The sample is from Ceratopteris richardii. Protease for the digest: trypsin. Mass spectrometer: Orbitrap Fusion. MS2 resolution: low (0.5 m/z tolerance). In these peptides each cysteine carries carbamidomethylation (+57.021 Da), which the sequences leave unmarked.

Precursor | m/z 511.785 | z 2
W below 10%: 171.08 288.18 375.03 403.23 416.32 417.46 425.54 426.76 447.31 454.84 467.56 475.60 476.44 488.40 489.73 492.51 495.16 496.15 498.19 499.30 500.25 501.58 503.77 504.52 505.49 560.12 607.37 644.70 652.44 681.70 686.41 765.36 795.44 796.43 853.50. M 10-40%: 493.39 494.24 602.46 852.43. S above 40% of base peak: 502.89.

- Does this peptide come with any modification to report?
  None to report.

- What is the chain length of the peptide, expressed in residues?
  9 amino acid residues.

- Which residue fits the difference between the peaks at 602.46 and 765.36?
  The observed gap, 162.90, agrees with the residue mass of tyrosine (Y), 163.06.

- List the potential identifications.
  VASYVSQLR 99%

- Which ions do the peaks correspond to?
  171.08 is b2; 288.18 is y2; 403.23 is b4-H2O; 416.32 is y3; 426.76 is y7^2; 502.89 is parent-H2O^2; 602.46 is y5; 607.37 is b6; 765.36 is y6; 852.43 is y7; 853.50 is y7 isotope

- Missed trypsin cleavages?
  None.